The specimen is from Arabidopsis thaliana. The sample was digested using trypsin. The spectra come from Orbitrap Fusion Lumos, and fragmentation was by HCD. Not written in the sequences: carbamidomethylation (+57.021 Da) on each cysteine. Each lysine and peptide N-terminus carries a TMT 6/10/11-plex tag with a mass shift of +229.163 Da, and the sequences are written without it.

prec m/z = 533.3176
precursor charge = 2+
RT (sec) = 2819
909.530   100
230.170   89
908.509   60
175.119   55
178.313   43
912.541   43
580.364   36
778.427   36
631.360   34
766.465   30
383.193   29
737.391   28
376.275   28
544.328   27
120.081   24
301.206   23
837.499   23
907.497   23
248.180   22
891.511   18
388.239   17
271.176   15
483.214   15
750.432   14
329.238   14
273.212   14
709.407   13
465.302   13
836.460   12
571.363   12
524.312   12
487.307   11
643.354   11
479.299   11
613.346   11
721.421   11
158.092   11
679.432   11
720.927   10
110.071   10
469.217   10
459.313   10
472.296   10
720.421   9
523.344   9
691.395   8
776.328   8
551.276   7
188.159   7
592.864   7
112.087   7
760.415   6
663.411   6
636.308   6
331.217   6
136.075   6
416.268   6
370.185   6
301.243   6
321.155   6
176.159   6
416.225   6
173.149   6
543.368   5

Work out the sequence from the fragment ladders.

Taking the precursor at m/z 533.3176 with its charge of 2+, we get a neutral mass of 1064.621 Da.

The b ions, taken from the N-terminus, build up from a proton (1.007):
b1 329.238: +328.231 = V with the terminal +229.16
b2 416.268: +87.030 = S
b3 544.328: +128.060 = Q
b4 631.360: +87.032 = S
b5 778.427: +147.067 = F
b6 891.511: +113.084 = L/I
Beyond the last b ion, up to the whole peptide (MH+, less water): 156.11 = R

Sequence matched: VSQSFLR (theoretical mass 1064.618 Da). Caveat: nothing in these steps tells L from I.

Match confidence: 0.95
Peak identities:
imm. R-NH3: 112.087
imm. F: 120.081
y(1)-NH3: 158.092
y(1): 175.119
tag ion: 230.170
y(2)-NH3: 271.176
a(1): 301.243
b(1): 329.238
b(2): 416.268
parent-H2O^2: 524.312
b(3): 544.328
b(4)-H2O: 613.346
b(4): 631.360
y(6): 737.391
a(5): 750.432
b(5)-H2O: 760.415
b(5): 778.427
b(6): 891.511